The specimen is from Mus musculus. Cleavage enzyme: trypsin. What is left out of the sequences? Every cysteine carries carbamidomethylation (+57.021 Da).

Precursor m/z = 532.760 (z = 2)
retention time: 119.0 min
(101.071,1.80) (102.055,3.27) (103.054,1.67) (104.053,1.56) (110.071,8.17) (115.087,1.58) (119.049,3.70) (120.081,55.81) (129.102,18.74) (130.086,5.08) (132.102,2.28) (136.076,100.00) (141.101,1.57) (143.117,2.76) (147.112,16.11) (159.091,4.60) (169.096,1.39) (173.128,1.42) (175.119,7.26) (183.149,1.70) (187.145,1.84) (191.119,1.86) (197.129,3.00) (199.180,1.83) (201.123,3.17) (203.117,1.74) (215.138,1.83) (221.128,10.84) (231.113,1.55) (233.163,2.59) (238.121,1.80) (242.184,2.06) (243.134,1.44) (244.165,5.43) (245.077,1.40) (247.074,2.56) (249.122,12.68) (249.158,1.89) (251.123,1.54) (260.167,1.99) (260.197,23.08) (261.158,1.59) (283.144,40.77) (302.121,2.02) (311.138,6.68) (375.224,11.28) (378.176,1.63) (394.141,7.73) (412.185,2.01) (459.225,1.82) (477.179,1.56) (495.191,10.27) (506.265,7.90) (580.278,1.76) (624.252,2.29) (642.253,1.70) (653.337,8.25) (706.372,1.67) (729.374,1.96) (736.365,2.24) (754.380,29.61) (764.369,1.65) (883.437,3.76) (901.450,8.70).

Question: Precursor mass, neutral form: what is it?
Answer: The m/z less the proton mass (1.00728), all multiplied by 2, is 1063.505 Da.

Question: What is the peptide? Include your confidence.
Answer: YFTFMDLK, confident, 99%

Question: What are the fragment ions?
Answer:
imm M: 104.05
imm F: 120.08
y1-H2O: 129.10
y1-NH3: 130.09
imm Y: 136.08
y1: 147.11
int. FT-CO: 221.13
int. FT-H2O: 231.11
y2-H2O: 242.18
int. MD: 247.07
int. FT: 249.12
y2: 260.20
a2: 283.14
b2: 311.14
y3: 375.22
int. FMD: 394.14
b3: 412.19
int. TFMD: 495.19
y4: 506.27
y5: 653.34
y6-H2O: 736.37
y6: 754.38
y7-H2O: 883.44
y7: 901.45

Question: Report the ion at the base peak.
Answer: m/z 136.076 corresponds to imm Y, i.e. the immonium ion of tyrosine.

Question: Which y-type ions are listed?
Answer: y1, y2, y3, y4, y5, y6 and y7.

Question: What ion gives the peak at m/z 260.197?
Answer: m/z 260.197 is labelled y2, which refers to the last 2 residues (LK), charge 1+.